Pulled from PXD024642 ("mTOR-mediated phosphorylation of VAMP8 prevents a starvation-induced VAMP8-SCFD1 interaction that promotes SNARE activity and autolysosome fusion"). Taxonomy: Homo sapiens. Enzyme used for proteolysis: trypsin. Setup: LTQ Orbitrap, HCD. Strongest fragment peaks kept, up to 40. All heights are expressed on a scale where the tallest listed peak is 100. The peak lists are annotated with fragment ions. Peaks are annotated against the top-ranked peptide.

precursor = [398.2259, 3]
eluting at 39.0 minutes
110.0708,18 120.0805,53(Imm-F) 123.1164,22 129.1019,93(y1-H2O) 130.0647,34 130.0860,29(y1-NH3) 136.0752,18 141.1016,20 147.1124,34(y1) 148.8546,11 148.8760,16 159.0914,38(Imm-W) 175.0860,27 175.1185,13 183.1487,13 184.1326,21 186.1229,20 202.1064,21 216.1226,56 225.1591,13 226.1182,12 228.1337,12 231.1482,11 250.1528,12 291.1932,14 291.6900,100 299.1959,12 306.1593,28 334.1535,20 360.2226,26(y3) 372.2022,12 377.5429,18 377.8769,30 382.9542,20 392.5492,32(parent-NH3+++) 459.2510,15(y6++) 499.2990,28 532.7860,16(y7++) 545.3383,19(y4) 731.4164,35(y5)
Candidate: KFWWK(cam)NVK
P(correct): 90%
Formula: C60H85N15O11; Error: +0.5 ppm; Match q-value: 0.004; Protein: Vesicle-associated membrane protein 8 (VAMP8, Q9BV40); Location: 68-75; Species: Homo sapiens; Observed mass: 1191.656 Da